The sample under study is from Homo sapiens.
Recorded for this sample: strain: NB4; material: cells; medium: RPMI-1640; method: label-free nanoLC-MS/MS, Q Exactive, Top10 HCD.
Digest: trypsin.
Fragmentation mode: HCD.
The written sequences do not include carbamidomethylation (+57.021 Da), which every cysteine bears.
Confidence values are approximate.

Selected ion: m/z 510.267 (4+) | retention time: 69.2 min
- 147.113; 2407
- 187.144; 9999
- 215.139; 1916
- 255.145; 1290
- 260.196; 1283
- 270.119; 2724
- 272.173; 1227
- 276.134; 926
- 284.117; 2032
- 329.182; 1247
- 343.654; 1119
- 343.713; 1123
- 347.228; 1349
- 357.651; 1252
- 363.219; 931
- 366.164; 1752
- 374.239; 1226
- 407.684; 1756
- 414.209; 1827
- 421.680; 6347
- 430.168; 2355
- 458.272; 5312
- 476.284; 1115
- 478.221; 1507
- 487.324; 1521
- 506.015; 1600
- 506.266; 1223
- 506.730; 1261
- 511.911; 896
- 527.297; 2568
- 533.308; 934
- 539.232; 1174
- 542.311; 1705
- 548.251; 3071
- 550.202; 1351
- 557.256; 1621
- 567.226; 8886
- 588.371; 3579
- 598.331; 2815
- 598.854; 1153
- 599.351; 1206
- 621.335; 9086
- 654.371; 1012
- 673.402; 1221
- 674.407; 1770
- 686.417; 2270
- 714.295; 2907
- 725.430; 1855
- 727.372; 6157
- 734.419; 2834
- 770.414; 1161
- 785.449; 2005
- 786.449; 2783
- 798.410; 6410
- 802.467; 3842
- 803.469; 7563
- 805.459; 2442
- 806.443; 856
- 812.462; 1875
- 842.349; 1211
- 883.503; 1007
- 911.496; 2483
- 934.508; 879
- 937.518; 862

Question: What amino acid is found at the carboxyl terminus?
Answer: K, that is, lysine.

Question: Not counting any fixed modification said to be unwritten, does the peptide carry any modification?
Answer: Yes. Modification(s): carbamylation on the N-terminus.

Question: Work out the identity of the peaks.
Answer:
y1 147.113
y2 260.196
y3 374.239
y4 487.324
y5 588.371
y6 725.430
y6++ 363.219
y7 812.462
y10++ 542.311
y11++ 598.854
b3 430.168
b4 567.226
b4++ 284.117
b5 714.295
b5++ 357.651
b6 842.349
b6++ 421.680
b7++ 478.221
b8++ 506.730
b9++ 557.256
y10-H2O++ 533.308
y12-NH3++ 654.371
b4-NH3 550.202
b9-H2O++ 548.251
a4 539.232
p-NH3++++ 506.015
int(TLN) 329.182
p-NH3++++ iso1 506.266
y11++ iso1 599.351

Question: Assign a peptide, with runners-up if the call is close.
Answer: {"[Carbamyl]-DRDHFQLGTLSHTLNIK": "99%"}

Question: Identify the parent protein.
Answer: AP-3 complex subunit beta-1 (AP3B1, O00203), residues 613 to 629.

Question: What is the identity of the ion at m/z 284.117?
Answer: m/z 284.117 is b4++: the first 4 residues (DRDH), charge 2+.